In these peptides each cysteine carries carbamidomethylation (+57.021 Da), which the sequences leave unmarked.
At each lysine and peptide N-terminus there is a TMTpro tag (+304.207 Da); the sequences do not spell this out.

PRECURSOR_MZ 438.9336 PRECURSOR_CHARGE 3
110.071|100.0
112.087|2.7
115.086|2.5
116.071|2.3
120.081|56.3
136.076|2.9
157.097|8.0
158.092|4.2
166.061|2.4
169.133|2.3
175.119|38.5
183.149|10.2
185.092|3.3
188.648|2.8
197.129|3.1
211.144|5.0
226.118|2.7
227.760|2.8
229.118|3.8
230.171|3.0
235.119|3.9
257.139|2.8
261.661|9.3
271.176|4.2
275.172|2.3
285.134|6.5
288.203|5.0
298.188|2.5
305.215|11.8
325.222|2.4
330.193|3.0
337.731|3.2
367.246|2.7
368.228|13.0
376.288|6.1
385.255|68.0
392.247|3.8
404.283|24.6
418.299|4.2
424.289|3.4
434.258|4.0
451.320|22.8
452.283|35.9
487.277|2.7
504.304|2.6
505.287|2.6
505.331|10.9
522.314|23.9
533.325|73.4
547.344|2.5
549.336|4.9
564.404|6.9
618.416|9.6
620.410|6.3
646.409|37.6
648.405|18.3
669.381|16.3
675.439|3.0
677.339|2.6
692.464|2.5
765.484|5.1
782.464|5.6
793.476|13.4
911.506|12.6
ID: VEIFHPLR
ID confidence: 0.99
Not ruled out: none close
Chemical formula: C56[13C]7H100N14[15N]2O14 | Monoisotopic mass: 1313.7780 Da | Mass error: +0.7 ppm | Intensity explained: 77% | Source protein: Mitochondrial fission regulator 2 (MTFR2, Q6P444) | Neutral mass: 1313.779 Da | Residues the ladder does not order: none
Assigned peaks:
imm H 110.071
imm R-17 112.087
imm F 120.081
y1-17 158.092
y1 175.119
int(PL-28) 183.149
int(PL) 211.144
int(HP) 235.119
int(FH-28) 257.139
y4^2+ 261.661
y2-17 271.176
int(FH) 285.134
y2 288.203
tag ion 305.215
y3-18 367.246
y3-17 368.228
a1 376.288
y3 385.255
b1 404.283
y4-18 504.304
y4-17 505.287
a2 505.331
y4 522.314
b2 533.325
a3 618.416
b3 646.409
y5 669.381
a4 765.484
y6 782.464
b4 793.476
y7 911.506

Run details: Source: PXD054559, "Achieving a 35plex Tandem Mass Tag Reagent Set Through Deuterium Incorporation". The sample originates from Homo sapiens. Sample conditions: material: cells. The digest was prepared with trypsin. The peptide ions were fragmented by HCD.